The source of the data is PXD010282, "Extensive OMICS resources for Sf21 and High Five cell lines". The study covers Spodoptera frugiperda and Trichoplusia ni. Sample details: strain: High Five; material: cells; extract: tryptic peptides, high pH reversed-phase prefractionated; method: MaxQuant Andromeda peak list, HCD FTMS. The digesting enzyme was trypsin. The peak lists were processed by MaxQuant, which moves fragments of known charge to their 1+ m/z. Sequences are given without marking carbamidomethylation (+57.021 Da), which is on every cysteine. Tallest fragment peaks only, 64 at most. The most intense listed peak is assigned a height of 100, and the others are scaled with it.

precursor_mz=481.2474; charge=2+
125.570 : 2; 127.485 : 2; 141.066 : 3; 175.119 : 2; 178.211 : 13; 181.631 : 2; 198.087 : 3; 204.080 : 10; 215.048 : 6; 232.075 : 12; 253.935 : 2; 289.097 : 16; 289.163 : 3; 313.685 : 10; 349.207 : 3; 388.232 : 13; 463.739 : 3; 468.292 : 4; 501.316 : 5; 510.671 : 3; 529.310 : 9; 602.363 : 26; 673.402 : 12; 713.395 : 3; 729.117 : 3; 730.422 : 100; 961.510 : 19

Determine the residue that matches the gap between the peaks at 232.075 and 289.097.
The peaks are 57.022 apart, matching glycine (G) with residue mass 57.021.

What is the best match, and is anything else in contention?
ACGATIVNR, probability 99%

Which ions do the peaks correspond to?
y1 at 175.119 | y2 at 289.163 | y3 at 388.232 | y4 at 501.316 | y5 at 602.363 | y6 at 673.402 | y7 at 730.422 | b2 at 232.075 | b3 at 289.097 | y7-NH3 at 713.395 | a2 at 204.080

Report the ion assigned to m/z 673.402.
The peak at m/z 673.402 is the ion y6, which here means the last 6 residues (ATIVNR), charge 1+.

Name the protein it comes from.
T-complex protein 1 subunit gamma (LOC118274007, A0A2H1VVJ7, Spodoptera frugiperda), residues 327 to 335 (other genes whose proteins hold it: 1).

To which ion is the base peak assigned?
The ion y7 accounts for m/z 730.422: the last 7 residues (GATIVNR), charge 1+.